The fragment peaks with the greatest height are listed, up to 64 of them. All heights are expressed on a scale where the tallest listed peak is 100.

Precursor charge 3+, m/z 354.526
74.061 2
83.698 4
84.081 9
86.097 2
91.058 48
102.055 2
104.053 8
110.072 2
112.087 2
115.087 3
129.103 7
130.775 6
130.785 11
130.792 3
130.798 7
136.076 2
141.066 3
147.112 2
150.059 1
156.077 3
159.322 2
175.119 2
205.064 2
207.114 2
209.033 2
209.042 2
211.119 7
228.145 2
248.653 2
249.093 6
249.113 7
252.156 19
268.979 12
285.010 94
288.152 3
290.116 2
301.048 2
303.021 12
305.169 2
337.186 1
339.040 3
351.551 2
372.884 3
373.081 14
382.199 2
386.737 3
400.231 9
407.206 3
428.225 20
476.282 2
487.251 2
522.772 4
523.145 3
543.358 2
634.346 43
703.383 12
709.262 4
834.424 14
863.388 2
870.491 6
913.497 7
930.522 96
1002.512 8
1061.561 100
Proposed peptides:
  ARAEARTRM, probability 0.99
Mods: none
Molecular formula: C41H76N18O13S
Calculated mass: 1060.5560 Da
Share of listed intensity explained: 32%
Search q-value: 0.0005
From protein: Melanoma-associated antigen D1 (MAGED1, Q9Y5V3)
Residues: 686-694
Organism: Homo sapiens
Interpreted peaks:
y1: 150.059
y3: 407.206
y5: 634.346
y6^2+: 382.199
y7: 834.424
b2: 228.145
b4: 428.225
y8-NH3^2+: 487.251
b2-NH3: 211.119
a4: 400.231
p: 1061.561
T immonium: 74.061
E immonium: 102.055
M immonium: 104.053
R-NH3 immonium: 112.087

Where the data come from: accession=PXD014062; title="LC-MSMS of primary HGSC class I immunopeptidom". The sample originates from Homo sapiens. Tumor homogenized in CHAPS lysis buffer; MHC class I peptides immunoprecipitated with W6/32 antibody beads, dried; nano-LC C18 56-min gradient on Q Exactive HF, data-dependent top-20 MS/MS. Recorded for this sample: material: ovarian tumor tissue; clinical group: high-grade serous ovarian carcinoma; extract: MHC class I immunoprecipitated peptides (W6/32). Proteolytic digestion was not part of the sample preparation. Spectrometer: Q Exactive HF.